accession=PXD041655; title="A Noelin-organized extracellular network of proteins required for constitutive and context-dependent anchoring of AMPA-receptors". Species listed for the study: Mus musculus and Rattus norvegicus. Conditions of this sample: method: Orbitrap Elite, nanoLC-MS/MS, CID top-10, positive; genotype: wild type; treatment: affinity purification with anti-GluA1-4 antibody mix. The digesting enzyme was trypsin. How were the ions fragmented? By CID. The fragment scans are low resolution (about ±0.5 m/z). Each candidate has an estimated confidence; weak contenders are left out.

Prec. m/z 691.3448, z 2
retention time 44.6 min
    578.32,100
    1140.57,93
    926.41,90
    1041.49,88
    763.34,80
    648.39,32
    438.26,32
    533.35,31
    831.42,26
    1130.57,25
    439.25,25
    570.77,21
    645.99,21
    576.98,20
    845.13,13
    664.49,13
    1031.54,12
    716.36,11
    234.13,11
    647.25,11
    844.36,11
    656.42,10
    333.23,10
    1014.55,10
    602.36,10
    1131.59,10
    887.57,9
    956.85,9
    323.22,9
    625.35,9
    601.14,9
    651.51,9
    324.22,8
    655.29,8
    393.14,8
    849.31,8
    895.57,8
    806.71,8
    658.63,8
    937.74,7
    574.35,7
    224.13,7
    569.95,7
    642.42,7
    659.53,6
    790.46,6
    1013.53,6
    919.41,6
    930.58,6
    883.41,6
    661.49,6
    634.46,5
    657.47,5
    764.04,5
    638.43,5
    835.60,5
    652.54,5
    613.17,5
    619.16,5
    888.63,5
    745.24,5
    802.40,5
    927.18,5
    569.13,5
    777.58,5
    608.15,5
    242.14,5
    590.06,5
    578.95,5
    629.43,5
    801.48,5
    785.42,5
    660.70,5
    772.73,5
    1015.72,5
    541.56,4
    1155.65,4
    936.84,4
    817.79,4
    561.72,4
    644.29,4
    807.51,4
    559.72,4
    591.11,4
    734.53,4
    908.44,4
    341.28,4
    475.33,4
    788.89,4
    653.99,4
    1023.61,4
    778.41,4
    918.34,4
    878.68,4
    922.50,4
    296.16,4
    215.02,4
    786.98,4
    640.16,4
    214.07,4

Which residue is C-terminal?
Lysine, i.e. K.

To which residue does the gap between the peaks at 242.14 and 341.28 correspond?
Gap: 99.14 | Match: valine (V) | Residue mass: 99.07

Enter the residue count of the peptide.
It contains 12 residues.

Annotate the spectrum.
234.13 y2; 333.23 y3; 533.35 y5; 648.39 y6; 763.34 y7; 926.41 y8; 1041.49 y9; 1140.57 y10; 570.77 y10^2; 242.14 b2; 341.28 b3; 849.31 b7; 224.13 b2-18; 323.22 b3-18; 438.26 b4-18; 602.36 b5-17; 716.36 b6-18; 831.42 b7-18; 918.34 b8-18; 919.41 b8-17; 1031.54 b9-18; 1130.57 b10-18; 214.07 a2; 1131.59 b10-18 13C

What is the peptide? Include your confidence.
#1 QIVDYDDSLVSK	99%

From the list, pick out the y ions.
y2, y3, y5, y6, y7, y8, y9 and y10.

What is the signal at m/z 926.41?
m/z 926.41 is labelled y8, which refers to the last 8 residues (YDDSLVSK), charge 1+.

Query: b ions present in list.
b2, b3 and b7.